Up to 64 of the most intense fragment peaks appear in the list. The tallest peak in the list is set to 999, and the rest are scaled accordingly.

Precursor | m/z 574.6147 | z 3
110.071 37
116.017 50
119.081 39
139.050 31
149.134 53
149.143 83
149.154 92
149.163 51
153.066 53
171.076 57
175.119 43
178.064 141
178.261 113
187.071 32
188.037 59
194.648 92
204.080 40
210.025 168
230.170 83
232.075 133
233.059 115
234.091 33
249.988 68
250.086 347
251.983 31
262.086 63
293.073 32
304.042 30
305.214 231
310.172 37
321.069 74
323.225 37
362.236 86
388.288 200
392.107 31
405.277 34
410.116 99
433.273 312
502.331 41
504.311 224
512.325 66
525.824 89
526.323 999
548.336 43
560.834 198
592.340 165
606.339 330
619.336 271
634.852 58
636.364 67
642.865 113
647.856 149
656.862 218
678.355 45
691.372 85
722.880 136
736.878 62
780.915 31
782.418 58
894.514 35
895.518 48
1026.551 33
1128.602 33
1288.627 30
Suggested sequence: [+304.2071]-GAADK[+304.2071]C[+57.0215]TC[+57.0215]C[+57.0215]A
Probability: 99%
Also possible: none found
Modifications: a TMTpro tag on the N-terminus, a TMTpro tag on K5, carbamidomethylation on C6, carbamidomethylation on C8 and carbamidomethylation on C9; Molecular formula: C56[13C]14H118N16[15N]4O23S3; Calculated mass: 1720.8192 Da; Error: +1.8 ppm; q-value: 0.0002; From protein: Metallothionein-1 (Mt1, P02802); Residues: 52-61; Neutral mass: 1720.822 Da
Matched peaks: 250.086 = y2; 410.116 = y3; 362.236 = b1; 433.273 = b2; 504.311 = b3; 619.336 = b4; 526.323 = b5++; 606.339 = b6++; 656.862 = b7++; 736.878 = b8++; 232.075 = y2-H2O; 392.107 = y3-H2O; 647.856 = b7-H2O++; 405.277 = a2; 187.071 = internal AD; 234.091 = internal C[+57.0215]T-CO; 262.086 = internal C[+57.0215]T; 293.073 = internal C[+57.0215]C[+57.0215]-CO; 321.069 = internal C[+57.0215]C[+57.0215]; 548.336 = internal DK[+304.2071]; 305.214 = cleaved tag

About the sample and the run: Sample: Mus musculus. The sample: material: heart. Digestion enzyme: trypsin. MS instrument: Orbitrap Fusion Lumos | fragmentation: HCD.